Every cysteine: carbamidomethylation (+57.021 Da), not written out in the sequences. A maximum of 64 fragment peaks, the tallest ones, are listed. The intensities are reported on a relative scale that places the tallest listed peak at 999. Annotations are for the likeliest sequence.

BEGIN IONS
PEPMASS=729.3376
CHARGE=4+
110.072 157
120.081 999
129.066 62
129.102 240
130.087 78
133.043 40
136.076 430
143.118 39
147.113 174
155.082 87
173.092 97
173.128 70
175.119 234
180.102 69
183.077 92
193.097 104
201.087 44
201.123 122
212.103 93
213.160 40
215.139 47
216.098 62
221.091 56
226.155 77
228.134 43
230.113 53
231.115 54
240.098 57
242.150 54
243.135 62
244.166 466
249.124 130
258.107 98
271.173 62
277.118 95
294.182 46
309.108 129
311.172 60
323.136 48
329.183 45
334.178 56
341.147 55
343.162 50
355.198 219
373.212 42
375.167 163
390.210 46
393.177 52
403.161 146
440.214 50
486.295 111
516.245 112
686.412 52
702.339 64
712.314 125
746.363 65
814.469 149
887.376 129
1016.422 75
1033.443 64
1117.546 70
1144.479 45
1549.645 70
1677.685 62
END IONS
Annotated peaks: 120.081 immonium F; 244.166 y2; 136.076 immonium Y; 129.102 y1-18; 355.198 y3-18; 147.113 y1; 375.167 b10(3+); 110.072 immonium H; 814.469 y8; 403.161 b4-18; 249.124 internal FE-28; 201.123 internal TV; 516.245 b5-18; 486.295 y4; 193.097 internal GY-28; 258.107 b3; 173.092 a2; 277.118 internal FE; 183.077 b2-18; 130.087 y1-17; 226.155 y2-18; 173.128 internal TV-28; 1117.546 y21(2+); 1549.645 b15-18; 129.066 internal AG; 243.135 internal IE; 240.098 b3-18; 221.091 internal GY; 334.178 internal GYL; 230.113 a3; 686.412 y6; 215.139 internal IE-28; 329.183 internal GATV; 201.087 b2; 373.212 y3; 213.160 internal VI
Candidate sequences:
#1 EAGYLM(ox)PAHHGQGSDEQFEGATVIEPK (0.90)
Mass error: -0.9 ppm | Share of listed intensity explained: 72% | Bond coverage: 10 of 26 | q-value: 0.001 | Observed mass: 2913.321 Da | Stretches of unproven order: E1-A2, Y4-M6, P7-H10, G11-E19, G20-A21, T22-V23

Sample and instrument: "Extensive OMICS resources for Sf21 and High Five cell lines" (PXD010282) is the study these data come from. Species listed for the study: Spodoptera frugiperda and Trichoplusia ni. Conditions of this sample: strain: Sf21; material: cells; extract: tryptic peptides, high pH reversed-phase prefractionated; method: MaxQuant Andromeda peak list, HCD FTMS. Enzyme used for proteolysis: trypsin. Multiply charged fragments may be listed at their singly charged m/z, since the data were charge-deconvoluted.